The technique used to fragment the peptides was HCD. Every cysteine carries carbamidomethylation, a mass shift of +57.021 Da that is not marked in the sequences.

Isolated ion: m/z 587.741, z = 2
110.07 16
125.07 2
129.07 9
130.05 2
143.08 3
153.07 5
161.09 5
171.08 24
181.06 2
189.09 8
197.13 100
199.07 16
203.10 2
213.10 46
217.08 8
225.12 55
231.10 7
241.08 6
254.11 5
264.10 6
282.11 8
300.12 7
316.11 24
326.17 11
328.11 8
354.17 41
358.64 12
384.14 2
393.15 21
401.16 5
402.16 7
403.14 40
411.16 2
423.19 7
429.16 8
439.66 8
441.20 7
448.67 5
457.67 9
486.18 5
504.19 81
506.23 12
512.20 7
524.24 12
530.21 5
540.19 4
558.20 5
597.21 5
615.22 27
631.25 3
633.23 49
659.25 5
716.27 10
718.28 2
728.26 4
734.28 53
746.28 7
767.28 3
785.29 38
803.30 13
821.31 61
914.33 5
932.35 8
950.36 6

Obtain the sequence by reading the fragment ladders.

Neutral precursor mass: 1173.467 Da, from m/z 587.741 at charge 2+.

Reading from the C-terminal end, the y series starts at water plus a proton (19.018):
y2 316.11: +297.09 = maybe C(+57.02) + H; order not shown
y3 403.14: +87.03 = S
y4 504.19: +101.05 = T
y5 633.23: +129.04 = E
y6 734.28: +101.05 = T
y7 821.31: +87.03 = S
y8 950.36: +129.05 = E
From the final y ion to the whole peptide (MH+): 224.11 = an unresolved gap

Reading the b ions from the N-terminus, with a proton (1.007) as the start:
b? 225.12: +224.11 = an unresolved gap
b? 354.17: +129.05 = E
b? 441.20: +87.03 = S

Together the steps give (224.11 Da)ESTETS(297.09 Da), with each open stretch written as its mass.

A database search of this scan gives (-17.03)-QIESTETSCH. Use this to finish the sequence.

224.11: (-17.03)-QI, 224.116 by calculation
297.09: C(+57.02)H, 297.090 by calculation
Whole peptide: calculated 1173.461 Da, measured 1173.467.

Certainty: 0.99
Marked peaks:
197.13,a(2)
504.19,y(4)
821.31,y(7)
225.12,b(2)
734.28,y(6)
633.23,y(5)
354.17,b(3)
403.14,y(3)
615.22,y(5)-H2O
171.08,int ST-H2O
316.11,y(2)
199.07,int ES-H2O
110.07,imm H
803.30,y(7)-H2O
358.64,y(6)-H2O²⁺
524.24,b(5)-H2O
326.17,a(3)
716.27,y(6)-H2O
189.09,int ST
217.08,int ES
932.35,y(8)-H2O
231.10,int TE
402.16,y(7)-H2O²⁺
423.19,b(4)-H2O
441.20,b(4)
950.36,y(8)
486.18,y(4)-H2O
161.09,int ST-CO
203.10,int TE-CO
411.16,y(7)²⁺